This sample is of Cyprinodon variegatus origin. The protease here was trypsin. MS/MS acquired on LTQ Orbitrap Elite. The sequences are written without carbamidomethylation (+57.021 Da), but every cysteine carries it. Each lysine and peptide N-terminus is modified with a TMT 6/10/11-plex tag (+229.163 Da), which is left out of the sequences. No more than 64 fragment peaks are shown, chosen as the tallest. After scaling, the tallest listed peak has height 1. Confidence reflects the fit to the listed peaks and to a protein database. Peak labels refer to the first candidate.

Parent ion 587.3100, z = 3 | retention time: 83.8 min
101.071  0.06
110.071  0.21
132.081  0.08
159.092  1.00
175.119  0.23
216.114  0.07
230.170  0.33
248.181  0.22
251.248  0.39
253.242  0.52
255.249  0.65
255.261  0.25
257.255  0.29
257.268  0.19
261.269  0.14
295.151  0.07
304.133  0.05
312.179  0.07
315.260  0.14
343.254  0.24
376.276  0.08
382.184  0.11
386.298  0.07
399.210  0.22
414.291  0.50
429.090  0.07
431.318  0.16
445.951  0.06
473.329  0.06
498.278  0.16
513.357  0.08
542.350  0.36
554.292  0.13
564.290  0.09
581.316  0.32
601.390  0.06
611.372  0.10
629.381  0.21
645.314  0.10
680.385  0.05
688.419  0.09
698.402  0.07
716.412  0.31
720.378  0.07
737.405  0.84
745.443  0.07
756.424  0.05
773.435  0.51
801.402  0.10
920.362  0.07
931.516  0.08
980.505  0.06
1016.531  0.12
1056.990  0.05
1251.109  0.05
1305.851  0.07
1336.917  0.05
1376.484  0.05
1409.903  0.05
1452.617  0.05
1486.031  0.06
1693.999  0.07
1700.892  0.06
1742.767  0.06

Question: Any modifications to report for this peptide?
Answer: Yes. Mods: oxidation on M10.

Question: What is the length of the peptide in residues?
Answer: A total of 14 residues.

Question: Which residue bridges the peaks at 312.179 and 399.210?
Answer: gap=87.031; residue=serine (S); residue mass=87.032

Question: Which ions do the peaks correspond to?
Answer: 101.071 -> Q immonium, 110.071 -> H immonium, 159.092 -> W immonium, 175.119 -> y1, 230.170 -> cleaved tag, 295.151 -> y2-17, 304.133 -> internal-GVM(+15.99), 312.179 -> y2, 315.260 -> a1, 343.254 -> b1, 382.184 -> y3-17, 386.298 -> a2, 399.210 -> y3, 414.291 -> b2, 498.278 -> y4, 542.350 -> b3, 581.316 -> y5-64, 601.390 -> a4, 611.372 -> b4-18, 629.381 -> b4, 645.314 -> y5, 680.385 -> y6-64, 688.419 -> a5, 698.402 -> b5-18, 716.412 -> b5, 737.405 -> y7-64, 745.443 -> a6, 773.435 -> b6, 801.402 -> y7, 980.505 -> y9-64, 1016.531 -> b8

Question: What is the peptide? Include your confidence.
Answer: LAQSSGWGVM(+15.99)VSHR
Confidence: 0.99

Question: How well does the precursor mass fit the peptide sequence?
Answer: From the calculated m/z, 587.3086, an error of +2.5 ppm follows.

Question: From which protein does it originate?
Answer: Beta-enolase (A0A3Q2D3J9), residues 459 to 472 (shared; other genes: 1).

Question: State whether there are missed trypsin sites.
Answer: No, none.

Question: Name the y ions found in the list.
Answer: y1, y2, y3, y4, y5 and y7.